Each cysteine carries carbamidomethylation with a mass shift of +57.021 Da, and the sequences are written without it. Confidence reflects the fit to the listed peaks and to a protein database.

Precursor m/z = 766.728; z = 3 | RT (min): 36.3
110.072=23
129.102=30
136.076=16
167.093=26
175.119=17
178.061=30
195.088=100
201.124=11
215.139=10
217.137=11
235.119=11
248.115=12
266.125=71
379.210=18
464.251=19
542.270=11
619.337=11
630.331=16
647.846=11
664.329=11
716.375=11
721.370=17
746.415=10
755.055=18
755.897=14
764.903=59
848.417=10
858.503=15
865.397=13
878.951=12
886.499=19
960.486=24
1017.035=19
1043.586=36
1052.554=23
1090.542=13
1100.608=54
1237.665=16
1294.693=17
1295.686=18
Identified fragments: y1+ +R (175.12), y7+ (746.42), y10+ +PSL (1043.59), y11+ +G (1100.61), y12+ +H (1237.67), y12++ (619.34), y13+ +G (1294.69), y13++ (647.85), y14++ +H (716.38), y15++ +P (764.90), y17++ +VE (878.95), y18++ +Y (960.49), y19++ +L (1017.04), y20++ +A (1052.55), b2+ +GH (195.09), b3+ +A (266.13), b4+ +L (379.21), b5+ +Y (542.27), y15-H2O++ (755.90), b3-H2O+ (248.12), a2+ (167.09), int(SL) (201.12), int(PH) (235.12), H immonium (110.07), Y immonium (136.08), y13+ isotope (1295.69)
Best hit: GHALYVEPHGHGPSLSVQGLSR
Conf.: 0.99
PTMs: none; Calculated mass: 2297.1665 Da; Explained intensity: 74%; Protein match: Zinc transporter ZIP3 (SLC39A3, Q9BRY0); Protein positions: 143-164; Organism: Homo sapiens; Measured neutral mass: 2297.162 Da

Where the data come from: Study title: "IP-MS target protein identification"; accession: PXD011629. Proteolytic enzyme: trypsin. Fragmentation was carried out by HCD.